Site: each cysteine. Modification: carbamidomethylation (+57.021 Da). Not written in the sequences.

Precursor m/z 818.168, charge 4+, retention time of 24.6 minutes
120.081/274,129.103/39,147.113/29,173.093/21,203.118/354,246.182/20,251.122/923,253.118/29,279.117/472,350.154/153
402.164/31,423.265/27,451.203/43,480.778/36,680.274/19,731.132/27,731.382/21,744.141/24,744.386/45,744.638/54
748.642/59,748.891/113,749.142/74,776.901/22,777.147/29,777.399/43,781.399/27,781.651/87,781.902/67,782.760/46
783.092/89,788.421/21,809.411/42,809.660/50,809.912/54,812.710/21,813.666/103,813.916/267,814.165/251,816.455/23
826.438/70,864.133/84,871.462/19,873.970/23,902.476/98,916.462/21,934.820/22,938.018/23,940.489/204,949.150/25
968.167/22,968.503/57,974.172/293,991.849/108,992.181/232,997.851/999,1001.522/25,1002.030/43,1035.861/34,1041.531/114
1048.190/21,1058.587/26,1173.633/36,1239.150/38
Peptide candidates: {"FMATNDLMTELQKDSIKLDDDSERKVVK": "secure, 99%"}
Mods: none; Matched intensity: 78%; Bonds covered: 16 of 27; Protein match: Cullin-associated NEDD8-dissociated protein 1 (CAND1, Q86VP6); Position in protein: 24-51; Taxon: Homo sapiens; Precursor neutral mass: 3268.643 Da; Stretches of unproven order: T9-E10, L11-Q12, S15-D20, S22-V26
Annotation:
ion	m/z
y26+++	997.851
a2+	251.122
b2+	279.117
y25+++	974.172
imm(F)	120.081
prec-NH3++++	813.916
prec-NH3++++ isotope	814.165
y24+++	940.489
b3+	350.154
y27+++	1041.531
y26++++ isotope	748.891
prec-H2O++++	813.666
y23+++	902.476
y20+++ isotope	783.092
y27++++ isotope	781.651
y22+++	864.133
y26++++ 2nd isotope	749.142
y21+++	826.438
y27++++ 2nd isotope	781.902
y26++++	748.642
y20+++	782.760
b4+	451.203
y1-H2O+	129.103
y21++	1239.150
y8++	480.778
y20++	1173.633
internal-ATND	402.164
y1+	147.113
y7++	423.265
y27++++	781.399
y18++	1058.587
y15++	873.970
y16++	938.018
y14++	816.455
internal-AT	173.093
y2+	246.182
b6+	680.274

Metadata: Source organism: Homo sapiens. Protein cleavage by trypsin. Fragmentation | HCD.